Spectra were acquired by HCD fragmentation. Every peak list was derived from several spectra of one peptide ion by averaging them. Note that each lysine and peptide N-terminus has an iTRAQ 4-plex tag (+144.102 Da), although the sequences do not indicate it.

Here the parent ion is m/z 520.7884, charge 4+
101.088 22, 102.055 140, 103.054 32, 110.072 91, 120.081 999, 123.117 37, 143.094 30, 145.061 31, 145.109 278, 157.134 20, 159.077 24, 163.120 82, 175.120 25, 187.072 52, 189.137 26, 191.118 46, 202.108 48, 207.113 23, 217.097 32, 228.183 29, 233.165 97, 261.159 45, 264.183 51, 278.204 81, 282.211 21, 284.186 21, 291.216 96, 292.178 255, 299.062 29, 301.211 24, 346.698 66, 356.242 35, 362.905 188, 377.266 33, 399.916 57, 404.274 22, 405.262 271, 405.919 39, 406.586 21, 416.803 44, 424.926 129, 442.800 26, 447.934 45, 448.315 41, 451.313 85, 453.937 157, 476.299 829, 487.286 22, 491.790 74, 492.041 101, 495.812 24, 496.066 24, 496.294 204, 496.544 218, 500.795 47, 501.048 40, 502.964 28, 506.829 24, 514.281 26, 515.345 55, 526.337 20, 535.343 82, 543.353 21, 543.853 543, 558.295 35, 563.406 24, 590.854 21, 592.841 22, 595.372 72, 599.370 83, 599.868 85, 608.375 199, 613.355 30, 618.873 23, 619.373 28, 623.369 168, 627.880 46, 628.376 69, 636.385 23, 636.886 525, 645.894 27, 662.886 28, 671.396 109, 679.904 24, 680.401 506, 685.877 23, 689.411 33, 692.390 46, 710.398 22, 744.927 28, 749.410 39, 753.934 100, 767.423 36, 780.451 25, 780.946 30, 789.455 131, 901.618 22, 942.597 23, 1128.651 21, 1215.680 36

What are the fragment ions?
291.216,y1
282.211,y2^2
416.803,y4^2
278.204,y4^3
592.841,y7^2
685.877,y9^2
292.178,b1
405.262,b2
476.299,b3
623.369,b4
710.398,b5
767.423,b6
901.618,y5-H3PO4
451.313,y5-H3PO4^2
491.790,y5-NH3^2
515.345,y6-H3PO4^2
543.853,y7-H3PO4^2
608.375,y8-H3PO4^2
636.886,y9-H3PO4^2
680.401,y10-H3PO4^2
753.934,y11-H3PO4^2
789.455,y12-H3PO4^2
692.390,b5-H2O
749.410,b6-H2O
264.183,a1
377.266,a2
595.372,a4
496.294,prec-H3PO4^4
145.061,int. SG
159.077,int. GE-CO
187.072,int. GE
102.055,immonium E
120.081,immonium F
145.109,cleaved tag
496.544,prec-H3PO4^4 isotope

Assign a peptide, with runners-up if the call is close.
FIAFSGEGQS[Phospho]LRKK - 99%

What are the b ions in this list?
b1, b2, b3, b4, b5 and b6.

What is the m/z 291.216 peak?
m/z 291.216 = y1; the last residue (K), charge 1+.

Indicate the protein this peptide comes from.
Ubiquitin recognition factor in ER-associated degradation protein 1 (Ufd1, P70362), residues 290 to 303.